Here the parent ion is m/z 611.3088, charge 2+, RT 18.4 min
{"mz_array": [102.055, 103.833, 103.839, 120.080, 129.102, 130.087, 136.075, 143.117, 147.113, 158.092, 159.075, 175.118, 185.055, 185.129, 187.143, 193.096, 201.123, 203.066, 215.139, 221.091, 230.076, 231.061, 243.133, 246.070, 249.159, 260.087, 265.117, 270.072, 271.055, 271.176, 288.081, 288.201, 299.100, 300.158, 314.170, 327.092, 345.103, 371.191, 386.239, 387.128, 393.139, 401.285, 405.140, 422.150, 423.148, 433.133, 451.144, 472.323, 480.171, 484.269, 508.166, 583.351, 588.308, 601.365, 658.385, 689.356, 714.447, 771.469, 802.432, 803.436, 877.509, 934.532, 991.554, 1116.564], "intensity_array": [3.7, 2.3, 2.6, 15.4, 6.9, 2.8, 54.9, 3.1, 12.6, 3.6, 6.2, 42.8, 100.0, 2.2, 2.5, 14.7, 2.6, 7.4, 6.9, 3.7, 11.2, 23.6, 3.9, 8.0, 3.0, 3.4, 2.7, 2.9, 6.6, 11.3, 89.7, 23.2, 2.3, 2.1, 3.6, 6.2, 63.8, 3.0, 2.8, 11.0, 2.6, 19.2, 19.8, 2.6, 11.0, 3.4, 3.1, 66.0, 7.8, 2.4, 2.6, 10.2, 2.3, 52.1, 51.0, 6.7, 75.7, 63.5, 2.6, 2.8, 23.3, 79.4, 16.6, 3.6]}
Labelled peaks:
b2: 288.08
y8: 934.53
y6: 714.45
y4: 472.32
b3: 345.10
immonium Y: 136.08
y5: 601.37
y1: 175.12
y7: 877.51
y2: 288.20
y3: 401.29
internal-GY-CO: 193.10
y2-NH3: 271.18
internal-D(+57.02)G: 230.08
y5-H2O: 583.35
a4: 480.17
internal-LE-CO: 215.14
b3-H2O: 327.09
internal-LE: 243.13
internal-GY: 221.09
immonium E: 102.06
y1-NH3: 158.09
internal-LEA: 314.17
a2: 260.09
b2-H2O: 270.07
b4: 508.17
internal-D(+57.02)GY: 393.14
internal-AI: 185.13
Likeliest peptide: DD(+57.02)GYLEAILR
Conf.: possible
Lower-ranked matches: D(+57.02)DGYLEAILR, unlikely; (+57.02)-DDGYLEAILR, unlikely
Localization is not certain.
Observed mass: 1220.603 Da

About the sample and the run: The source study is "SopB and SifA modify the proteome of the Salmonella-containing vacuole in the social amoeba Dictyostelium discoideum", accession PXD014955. The study's record names Dictyostelium discoideum and Salmonella enterica subsp. enterica serovar Typhimurium str. 14028S. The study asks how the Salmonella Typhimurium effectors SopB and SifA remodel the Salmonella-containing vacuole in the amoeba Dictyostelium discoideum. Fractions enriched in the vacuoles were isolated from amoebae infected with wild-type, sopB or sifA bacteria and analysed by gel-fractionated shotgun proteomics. The digest was prepared with trypsin. Measured on Q Exactive (HCD).